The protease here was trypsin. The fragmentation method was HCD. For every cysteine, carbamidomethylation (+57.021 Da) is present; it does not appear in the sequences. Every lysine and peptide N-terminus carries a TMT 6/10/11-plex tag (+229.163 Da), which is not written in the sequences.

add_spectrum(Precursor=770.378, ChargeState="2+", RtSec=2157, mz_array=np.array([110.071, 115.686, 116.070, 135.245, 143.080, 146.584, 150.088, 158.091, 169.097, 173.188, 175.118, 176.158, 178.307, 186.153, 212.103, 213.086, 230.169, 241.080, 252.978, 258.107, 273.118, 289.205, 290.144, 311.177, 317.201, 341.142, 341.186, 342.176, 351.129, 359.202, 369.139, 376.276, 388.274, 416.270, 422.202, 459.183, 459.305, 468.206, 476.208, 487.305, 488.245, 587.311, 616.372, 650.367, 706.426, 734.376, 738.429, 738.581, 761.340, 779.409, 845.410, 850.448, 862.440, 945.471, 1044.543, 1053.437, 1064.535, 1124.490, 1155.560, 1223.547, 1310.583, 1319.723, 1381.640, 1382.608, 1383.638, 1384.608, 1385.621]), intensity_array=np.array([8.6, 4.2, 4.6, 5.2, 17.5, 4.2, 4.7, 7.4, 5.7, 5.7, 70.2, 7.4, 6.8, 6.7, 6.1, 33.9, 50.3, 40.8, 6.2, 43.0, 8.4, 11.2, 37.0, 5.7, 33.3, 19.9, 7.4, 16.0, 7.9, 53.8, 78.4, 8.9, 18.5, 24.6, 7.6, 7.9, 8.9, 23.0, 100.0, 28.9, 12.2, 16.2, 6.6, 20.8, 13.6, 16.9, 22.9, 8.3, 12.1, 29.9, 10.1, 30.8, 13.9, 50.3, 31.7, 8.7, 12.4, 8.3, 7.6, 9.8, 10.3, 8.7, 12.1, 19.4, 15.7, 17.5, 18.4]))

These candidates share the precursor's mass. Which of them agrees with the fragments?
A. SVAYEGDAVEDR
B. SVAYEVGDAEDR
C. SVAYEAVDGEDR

Candidate C: SVAYEAVDGEDR. Matching the b and y ions to the spectrum gives 11 for A, 11 for B and 14 for C.

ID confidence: 99%
Fragment annotation: 476.208 y4, 175.118 y1, 230.169 whole tag, 290.144 y2, 317.201 b1, 850.448 b6, 779.409 b5, 487.305 b3, 416.270 b2, 650.367 b4, 388.274 a2, 1064.535 b8, 761.340 y7, 289.205 a1, 1223.547 y11, 459.305 a3, 1053.437 y9, 273.118 y2-NH3, 1124.490 y10, 459.183 y4-NH3, 158.091 y1-NH3